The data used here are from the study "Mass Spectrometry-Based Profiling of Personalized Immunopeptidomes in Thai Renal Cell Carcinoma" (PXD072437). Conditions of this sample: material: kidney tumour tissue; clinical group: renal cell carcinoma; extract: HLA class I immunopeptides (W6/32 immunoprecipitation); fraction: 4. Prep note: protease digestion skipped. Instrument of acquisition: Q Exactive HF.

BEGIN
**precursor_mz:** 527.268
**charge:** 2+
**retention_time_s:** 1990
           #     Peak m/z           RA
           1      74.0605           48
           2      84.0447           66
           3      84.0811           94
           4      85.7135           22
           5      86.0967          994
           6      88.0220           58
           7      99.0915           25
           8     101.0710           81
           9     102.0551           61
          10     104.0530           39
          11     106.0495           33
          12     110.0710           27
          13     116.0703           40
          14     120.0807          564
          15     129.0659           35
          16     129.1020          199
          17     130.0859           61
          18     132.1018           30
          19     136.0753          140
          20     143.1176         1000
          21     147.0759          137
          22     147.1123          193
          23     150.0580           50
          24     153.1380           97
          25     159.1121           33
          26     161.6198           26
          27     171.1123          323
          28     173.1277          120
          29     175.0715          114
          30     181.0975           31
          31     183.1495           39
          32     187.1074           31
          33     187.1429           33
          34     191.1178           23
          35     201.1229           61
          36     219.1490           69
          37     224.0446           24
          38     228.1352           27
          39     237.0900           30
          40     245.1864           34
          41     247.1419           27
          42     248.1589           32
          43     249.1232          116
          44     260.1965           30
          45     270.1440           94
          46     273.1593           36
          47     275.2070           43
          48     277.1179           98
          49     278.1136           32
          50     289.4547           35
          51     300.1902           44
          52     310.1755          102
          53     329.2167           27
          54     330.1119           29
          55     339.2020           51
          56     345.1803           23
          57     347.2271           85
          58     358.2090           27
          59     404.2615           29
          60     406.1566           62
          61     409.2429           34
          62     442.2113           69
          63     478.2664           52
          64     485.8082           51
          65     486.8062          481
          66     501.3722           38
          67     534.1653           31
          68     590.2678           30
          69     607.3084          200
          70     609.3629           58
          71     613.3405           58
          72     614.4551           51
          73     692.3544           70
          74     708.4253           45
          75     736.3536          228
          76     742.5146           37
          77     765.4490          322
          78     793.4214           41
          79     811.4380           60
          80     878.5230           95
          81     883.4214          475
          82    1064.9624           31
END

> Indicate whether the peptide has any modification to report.
No modifications to list.

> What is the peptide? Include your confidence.
AVFEEMSLK
Conf.: 0.99

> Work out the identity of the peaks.
immonium E-H2O = 84.04, immonium K-NH3 = 84.08, immonium L/I = 86.10, immonium E = 102.06, immonium M = 104.05, immonium F = 120.08, y1-H2O+ = 129.10, y1-NH3+ = 130.09, a2+ = 143.12, y1+ = 147.11, b2+ = 171.11, int SL-CO = 173.13, int SL = 201.12, int VF-CO = 219.15, int VF = 247.14, int FE-CO = 249.12, y2+ = 260.20, int FE = 277.12, y3-H2O+ = 329.22, y3+ = 347.23, int FEE = 406.16, y7++ = 442.21, y4+ = 478.27, y5+ = 607.31, y6+ = 736.35, y7+ = 883.42

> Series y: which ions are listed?
y1, y2, y3, y4, y5, y6 and y7.

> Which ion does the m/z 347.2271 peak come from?
That's y3+ at m/z 347.2271, in other words the last 3 residues (SLK), charge 1+.